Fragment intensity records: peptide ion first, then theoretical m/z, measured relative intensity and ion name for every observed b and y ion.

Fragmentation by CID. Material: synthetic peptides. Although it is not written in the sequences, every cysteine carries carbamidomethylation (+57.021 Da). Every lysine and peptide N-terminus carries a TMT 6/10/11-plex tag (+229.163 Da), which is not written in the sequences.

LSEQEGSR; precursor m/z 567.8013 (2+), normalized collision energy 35
816.430 100.0 [b5],
792.348 74.4 [y7],
319.172 56.4 [y3],
576.274 46.1 [y5],
687.387 33.3 [b4],
430.286 32.1 [b2],
960.484 32.1 [b7],
705.316 29.5 [y6],
873.452 28.2 [b6],
343.254 24.4 [b1],
175.119 23.1 [y1],
288.640 16.7 [y5++],
262.151 15.4 [y2],
448.215 10.3 [y4],
396.678 7.7 [y7++],
224.611 2.6 [y4++]

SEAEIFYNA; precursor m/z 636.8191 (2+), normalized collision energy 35
906.477 100.0 [b6],
759.409 80.4 [b5],
627.314 53.6 [y5],
1069.540 48.4 [b7],
514.230 24.7 [y4],
367.161 17.5 [y3],
646.325 13.4 [b4],
204.098 9.3 [y2],
517.282 3.1 [b3],
446.245 2.1 [b2],
756.356 1.0 [y6],
827.393 1.0 [y7]

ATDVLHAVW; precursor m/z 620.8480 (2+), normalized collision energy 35
469.269 100.0 [b7++],
518.803 80.0 [b8++],
433.750 36.0 [b6++],
729.434 12.0 [b5],
517.282 6.0 [b3],
866.493 3.0 [b6],
512.262 2.0 [y4],
724.414 2.0 [y6],
937.530 2.0 [b7]

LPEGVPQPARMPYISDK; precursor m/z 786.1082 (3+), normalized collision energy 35
1007.535 100.0 [y16++],
991.024 27.0 [b16++],
894.487 20.0 [y14++],
816.443 19.0 [y12++],
376.276 17.0 [y1],
343.254 14.0 [b1],
725.440 9.0 [b5],
951.535 8.0 [y6],
637.875 6.0 [b10++],
703.395 5.0 [b11++],
767.916 5.0 [y11++],
569.350 4.0 [b3],
578.335 4.0 [y3],
626.371 4.0 [b4],
950.551 4.0 [b7],
1082.575 3.0 [y7],
691.419 2.0 [y4],
833.453 2.0 [b13++],
933.511 2.0 [b15++],
959.009 2.0 [y15++],
491.303 1.0 [y2],
541.791 1.0 [y7++],
619.842 1.0 [y8++],
655.360 1.0 [y9++],
854.482 1.0 [y5],
889.995 1.0 [b14++],
1631.878 1.0 [y12]

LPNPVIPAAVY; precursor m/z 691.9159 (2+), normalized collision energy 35
863.555 100.0 [b6],
520.277 68.9 [y5],
750.471 5.4 [b5],
343.254 4.1 [b1],
633.361 4.1 [y6],
1102.682 4.1 [b9],
281.150 1.4 [y2],
554.350 1.4 [b3],
829.482 1.4 [y8],
1040.578 1.4 [y10]

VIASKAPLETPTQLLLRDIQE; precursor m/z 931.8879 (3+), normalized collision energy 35
883.488 100.0 [y15++],
1233.213 60.0 [y20++],
684.437 59.0 [b9++],
734.961 58.0 [b10++],
1325.742 51.0 [y11],
514.847 44.0 [b6++],
1426.790 30.0 [y12],
619.915 27.0 [b8++],
1176.670 27.0 [y19++],
479.328 26.0 [b5++],
1765.969 24.0 [y15],
1259.772 19.0 [b19++],
898.040 18.0 [b13++],
1203.230 18.0 [b18++],
954.582 16.0 [b14++],
329.239 13.0 [b1],
886.499 12.0 [y7],
1028.687 12.0 [b6],
773.415 11.0 [y6],
442.323 10.0 [b2],
999.583 10.0 [y8],
1555.833 10.0 [y13],
660.331 9.0 [y5],
834.962 9.0 [y14++],
513.360 8.0 [b3],
1468.914 7.0 [b10],
1067.666 6.0 [b16++],
1837.007 6.0 [y16],
957.650 5.0 [b5],
1097.636 5.0 [y17++],
1127.642 5.0 [y9],
1145.717 5.0 [b17++],
1228.690 5.0 [y10],
1367.866 5.0 [b9],
563.373 4.0 [b7++],
1125.740 4.0 [b7],
600.392 3.0 [b4],
443.753 2.0 [y7++],
713.899 2.0 [y12++],
783.487 2.0 [b11++],
1141.152 2.0 [y18++],
1238.824 2.0 [b8],
1668.917 2.0 [y14],
330.669 1.0 [y5++],
500.295 1.0 [y8++],
663.375 1.0 [y11++]